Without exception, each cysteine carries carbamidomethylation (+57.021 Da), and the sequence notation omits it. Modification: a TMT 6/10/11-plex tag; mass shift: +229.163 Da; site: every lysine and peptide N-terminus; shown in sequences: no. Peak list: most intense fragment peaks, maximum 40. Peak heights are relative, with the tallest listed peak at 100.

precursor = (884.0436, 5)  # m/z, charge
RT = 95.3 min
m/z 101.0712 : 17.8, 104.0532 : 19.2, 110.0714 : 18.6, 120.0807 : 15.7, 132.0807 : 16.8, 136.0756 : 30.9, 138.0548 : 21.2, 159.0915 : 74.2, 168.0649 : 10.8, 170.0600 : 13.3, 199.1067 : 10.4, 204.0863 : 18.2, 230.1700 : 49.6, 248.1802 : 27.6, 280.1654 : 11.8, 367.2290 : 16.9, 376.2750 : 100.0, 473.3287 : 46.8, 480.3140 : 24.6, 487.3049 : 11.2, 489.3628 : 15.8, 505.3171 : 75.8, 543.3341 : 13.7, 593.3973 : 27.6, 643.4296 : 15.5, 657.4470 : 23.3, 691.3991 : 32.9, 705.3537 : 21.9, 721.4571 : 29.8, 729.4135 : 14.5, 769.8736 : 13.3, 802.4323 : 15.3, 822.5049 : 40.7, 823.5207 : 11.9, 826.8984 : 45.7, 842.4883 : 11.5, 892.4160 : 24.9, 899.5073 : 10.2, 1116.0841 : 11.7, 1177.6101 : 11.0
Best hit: HLIQTPSGCGEQ[+0.9840]NMIGMTPTVIAVHYLDSTDQWEK (confidence 45%) or HLIQTPSGCGEQN[+0.9840]MIGMTPTVIAVHYLDSTDQWEK (confidence 40%)
Too few site-determining ions to place the modification firmly.
Precursor neutral mass: 4415.182 Da
Identified fragments, taking the likeliest candidate:
m/z 101.0712 : 17.8 = immonium Q, 104.0532 : 19.2 = immonium M, 110.0714 : 18.6 = immonium H, 120.0807 : 15.7 = ?, 132.0807 : 16.8 = ?, 136.0756 : 30.9 = immonium Y, 138.0548 : 21.2 = ?, 159.0915 : 74.2 = immonium W, 168.0649 : 10.8 = ?, 170.0600 : 13.3 = ?, 199.1067 : 10.4 = TP internal, 204.0863 : 18.2 = ?, 230.1700 : 49.6 = tag ion, 248.1802 : 27.6 = ?, 280.1654 : 11.8 = ?, 367.2290 : 16.9 = b1, 376.2750 : 100.0 = y1, 473.3287 : 46.8 = ?, 480.3140 : 24.6 = b2, 487.3049 : 11.2 = y2-H2O, 489.3628 : 15.8 = ?, 505.3171 : 75.8 = y2, 543.3341 : 13.7 = ?, 593.3973 : 27.6 = b3, 643.4296 : 15.5 = ?, 657.4470 : 23.3 = ?, 691.3991 : 32.9 = y3, 705.3537 : 21.9 = b11^2, 721.4571 : 29.8 = b4, 729.4135 : 14.5 = ?, 769.8736 : 13.3 = b12^2, 802.4323 : 15.3 = y4-NH3, 822.5049 : 40.7 = b5, 823.5207 : 11.9 = ?, 826.8984 : 45.7 = b13^2, 842.4883 : 11.5 = ?, 892.4160 : 24.9 = b14^2, 899.5073 : 10.2 = ?, 1116.0841 : 11.7 = y17^2, 1177.6101 : 11.0 = ?

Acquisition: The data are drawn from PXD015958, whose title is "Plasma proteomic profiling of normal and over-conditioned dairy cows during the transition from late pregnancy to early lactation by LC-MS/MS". The sample material stems from Bos taurus. Peptides were generated by digestion with trypsin. Spectra from Q Exactive Plus.